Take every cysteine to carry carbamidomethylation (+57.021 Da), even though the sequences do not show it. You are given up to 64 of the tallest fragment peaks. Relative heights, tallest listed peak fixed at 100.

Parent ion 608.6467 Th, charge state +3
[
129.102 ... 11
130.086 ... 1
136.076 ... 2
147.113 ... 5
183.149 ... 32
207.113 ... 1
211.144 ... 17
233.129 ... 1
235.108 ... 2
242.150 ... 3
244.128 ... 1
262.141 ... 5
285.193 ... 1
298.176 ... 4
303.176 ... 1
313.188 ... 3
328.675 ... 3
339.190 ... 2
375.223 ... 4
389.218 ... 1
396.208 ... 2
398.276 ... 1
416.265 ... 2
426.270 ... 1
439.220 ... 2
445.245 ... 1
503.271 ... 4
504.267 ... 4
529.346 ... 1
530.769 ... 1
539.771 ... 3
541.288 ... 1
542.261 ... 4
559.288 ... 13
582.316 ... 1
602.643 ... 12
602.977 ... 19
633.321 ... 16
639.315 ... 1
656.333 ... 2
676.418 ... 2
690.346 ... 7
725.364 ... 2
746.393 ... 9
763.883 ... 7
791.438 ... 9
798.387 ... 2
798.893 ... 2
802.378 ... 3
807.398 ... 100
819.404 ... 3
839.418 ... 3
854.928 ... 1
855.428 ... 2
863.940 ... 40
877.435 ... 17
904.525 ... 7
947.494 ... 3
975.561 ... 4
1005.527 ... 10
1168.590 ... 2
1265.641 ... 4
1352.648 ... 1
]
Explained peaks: 129.102 = y1-18, 130.086 = y1-17, 136.076 = imm(Y), 147.113 = y1, 183.149 = a2, 207.113 = SF-28 internal, 211.144 = b2, 235.108 = SF internal, 244.128 = y2-18, 262.141 = y2, 298.176 = b3, 375.223 = y3, 389.218 = PYK internal, 439.220 = y7(2+), 445.245 = b4, 503.271 = y8(2+), 504.267 = y4, 530.769 = b9-18(2+), 539.771 = b9(2+), 542.261 = b5-17, 559.288 = b5, 602.643 = prec-18(3+), 602.977 = prec-17(3+), 639.315 = b6-17, 656.333 = b6, 690.346 = y11(2+), 725.364 = b12(2+), 746.393 = y6, 763.883 = y12(2+), 798.387 = y13-18(2+), 798.893 = y13-17(2+), 802.378 = b7-17, 807.398 = y13(2+), 819.404 = b7, 839.418 = b14(2+), 854.928 = y14-18(2+), 855.428 = y14-17(2+), 863.940 = y14(2+), 877.435 = y7, 947.494 = b8, 1005.527 = y8, 1168.590 = y9, 1265.641 = y10
Proposed peptides:
1) PLSFNPYKMLEELDK, probability 0.99
PTMs: none
Elemental formula: C84H130N18O25S
Calculated monoisotopic mass: 1822.9175 Da
Mass error: +0.4 ppm
Matched intensity: 85%
Precursor neutral mass: 1822.918 Da

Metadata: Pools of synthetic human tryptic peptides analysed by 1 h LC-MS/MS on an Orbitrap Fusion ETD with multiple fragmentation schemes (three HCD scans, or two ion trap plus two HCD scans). Experimental condition: run type: standard. The fragments were produced by HCD. Origin: chemical peptide synthesis.